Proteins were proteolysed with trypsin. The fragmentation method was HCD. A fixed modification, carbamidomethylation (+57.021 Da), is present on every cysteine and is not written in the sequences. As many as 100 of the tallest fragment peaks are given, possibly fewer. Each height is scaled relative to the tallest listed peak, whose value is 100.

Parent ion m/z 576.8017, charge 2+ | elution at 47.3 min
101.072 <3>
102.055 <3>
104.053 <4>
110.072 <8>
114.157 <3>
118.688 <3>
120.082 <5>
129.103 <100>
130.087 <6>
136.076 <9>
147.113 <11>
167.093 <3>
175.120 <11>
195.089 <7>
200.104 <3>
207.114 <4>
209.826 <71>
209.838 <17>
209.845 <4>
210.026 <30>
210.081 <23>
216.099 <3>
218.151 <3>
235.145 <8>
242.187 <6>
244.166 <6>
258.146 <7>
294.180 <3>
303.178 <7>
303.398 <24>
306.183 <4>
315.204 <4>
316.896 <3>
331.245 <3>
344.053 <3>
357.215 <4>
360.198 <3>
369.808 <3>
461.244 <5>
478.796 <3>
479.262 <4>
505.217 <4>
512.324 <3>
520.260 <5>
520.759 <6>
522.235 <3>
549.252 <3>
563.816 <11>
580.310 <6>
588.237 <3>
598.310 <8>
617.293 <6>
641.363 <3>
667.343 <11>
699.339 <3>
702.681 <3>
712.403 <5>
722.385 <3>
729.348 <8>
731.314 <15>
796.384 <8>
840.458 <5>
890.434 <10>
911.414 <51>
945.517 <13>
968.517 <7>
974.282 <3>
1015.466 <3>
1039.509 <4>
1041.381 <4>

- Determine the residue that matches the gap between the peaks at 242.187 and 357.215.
  A difference of 115.028 is observed; it matches aspartate (D), residue mass 115.027.

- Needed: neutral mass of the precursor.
  That works out to 1151.589 Da: (m/z − 1.00728) × 2.

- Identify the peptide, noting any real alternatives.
  IKDESTGQFK, probability 0.99

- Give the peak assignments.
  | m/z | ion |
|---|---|
| 129.103 | y1-H2O+ |
| 911.414 | y8+ |
| 147.113 | y1+ |
| 667.343 | y6+ |
| 796.384 | y7+ |
| 242.187 | b2+ |
| 520.759 | y9++ iso1 |
| 580.310 | y5+ |
| 130.087 | y1-NH3+ |
| 120.082 | F immonium |
| 520.260 | y9++ |
| 357.215 | b3+ |
| 1039.509 | y9+ |
| 479.262 | y4+ |
| 294.180 | y2+ |
| 102.055 | E immonium |
| 101.072 | Q immonium |

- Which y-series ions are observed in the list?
  y1, y2, y4, y5, y6, y7, y8 and y9.

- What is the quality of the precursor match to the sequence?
  The m/z should be 576.7984 in theory, so the error is +5.7 ppm.

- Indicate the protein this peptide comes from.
  Bifunctional methylenetetrahydrofolate dehydrogenase/cyclohydrolase, mitochondrial (Nmdmc, Q04448), residues 250 to 259.